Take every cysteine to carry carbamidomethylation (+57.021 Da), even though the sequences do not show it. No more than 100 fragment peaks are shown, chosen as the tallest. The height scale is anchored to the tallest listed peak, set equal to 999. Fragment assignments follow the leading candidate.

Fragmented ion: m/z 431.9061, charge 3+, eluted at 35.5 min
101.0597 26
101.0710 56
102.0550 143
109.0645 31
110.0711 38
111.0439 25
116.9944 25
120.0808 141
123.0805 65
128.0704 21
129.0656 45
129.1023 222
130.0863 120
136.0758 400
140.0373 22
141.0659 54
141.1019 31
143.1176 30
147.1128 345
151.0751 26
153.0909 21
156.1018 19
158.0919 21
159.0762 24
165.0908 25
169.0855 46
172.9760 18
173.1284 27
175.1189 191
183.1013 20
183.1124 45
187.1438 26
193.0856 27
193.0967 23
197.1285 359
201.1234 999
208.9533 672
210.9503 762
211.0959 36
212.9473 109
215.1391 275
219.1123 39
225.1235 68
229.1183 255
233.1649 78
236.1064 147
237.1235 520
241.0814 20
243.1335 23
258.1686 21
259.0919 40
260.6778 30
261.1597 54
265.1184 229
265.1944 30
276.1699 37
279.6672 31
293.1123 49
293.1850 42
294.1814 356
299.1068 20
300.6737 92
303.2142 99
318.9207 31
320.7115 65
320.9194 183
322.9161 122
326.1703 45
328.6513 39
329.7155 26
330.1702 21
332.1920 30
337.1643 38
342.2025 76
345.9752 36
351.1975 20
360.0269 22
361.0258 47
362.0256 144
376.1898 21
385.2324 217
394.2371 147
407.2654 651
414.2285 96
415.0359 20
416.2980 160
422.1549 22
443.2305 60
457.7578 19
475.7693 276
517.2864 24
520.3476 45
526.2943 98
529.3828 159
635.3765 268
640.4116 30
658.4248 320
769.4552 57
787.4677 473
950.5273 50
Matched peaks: 102.06 -> a1, 136.08 -> imm(Y), 158.09 -> y1-NH3, 175.12 -> y1, 215.14 -> a2, 225.12 -> b2-H2O, 243.13 -> b2, 265.19 -> y4 2+, 303.21 -> y2, 320.71 -> y5-H2O 2+, 326.17 -> b3-H2O, 329.72 -> y5 2+, 351.20 -> y8 3+, 385.23 -> y6-H2O 2+, 394.24 -> y6 2+, 416.30 -> y3, 422.15 -> int. YEE, 475.77 -> y7 2+, 517.29 -> y8-H2O 2+, 526.29 -> y8 2+, 529.38 -> y4, 640.41 -> y5-H2O, 658.42 -> y5, 769.46 -> y6-H2O, 787.47 -> y6, 950.53 -> y7
Possible identities: {"ELTYEELLKR": "99%"}
Molecular formula: C58H96N14O19; Monoisotopic mass: 1292.6976 Da; Error: -0.9 ppm; Intensity explained: 29%; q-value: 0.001; Taxon: Mus musculus; Observed mass: 1292.696 Da

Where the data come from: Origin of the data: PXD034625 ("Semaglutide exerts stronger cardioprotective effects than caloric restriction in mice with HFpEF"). The sample comes from Mus musculus. Conditions of this sample: material: blood plasma. Digestion was done with trypsin. The fragmentation method was HCD.